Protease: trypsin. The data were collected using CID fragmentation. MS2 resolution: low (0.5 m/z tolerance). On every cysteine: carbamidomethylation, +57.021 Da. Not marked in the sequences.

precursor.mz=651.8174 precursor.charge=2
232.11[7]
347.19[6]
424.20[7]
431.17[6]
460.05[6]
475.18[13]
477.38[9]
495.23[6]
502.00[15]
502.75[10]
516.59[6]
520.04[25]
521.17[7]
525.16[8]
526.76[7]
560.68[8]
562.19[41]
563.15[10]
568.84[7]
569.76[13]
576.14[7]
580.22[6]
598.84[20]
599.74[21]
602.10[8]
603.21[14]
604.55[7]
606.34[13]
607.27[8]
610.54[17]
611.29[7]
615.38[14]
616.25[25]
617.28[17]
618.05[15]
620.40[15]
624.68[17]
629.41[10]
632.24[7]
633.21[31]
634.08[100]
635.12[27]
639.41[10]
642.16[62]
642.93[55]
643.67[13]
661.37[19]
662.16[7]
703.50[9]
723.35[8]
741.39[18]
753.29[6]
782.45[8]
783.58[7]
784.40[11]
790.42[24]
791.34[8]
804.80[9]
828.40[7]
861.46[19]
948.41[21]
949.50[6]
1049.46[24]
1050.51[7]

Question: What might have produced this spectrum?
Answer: GPVTSAEVSQDGR - secure, 99%

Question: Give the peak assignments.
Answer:
232.11,y2
347.19,y3
424.20,b5-H2O
431.17,y8²⁺
475.18,y4
495.23,b6-H2O
525.16,y10²⁺
562.19,y5
563.15,y5 isotope
661.37,y6
723.35,b8-H2O
741.39,b8
790.42,y7
791.34,y7 isotope
828.40,b9
861.46,y8
948.41,y9
949.50,y9 isotope
1049.46,y10
1050.51,y10 isotope

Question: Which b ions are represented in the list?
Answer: b8 and b9.

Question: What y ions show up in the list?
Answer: y2, y3, y4, y5, y6, y7, y8, y9 and y10.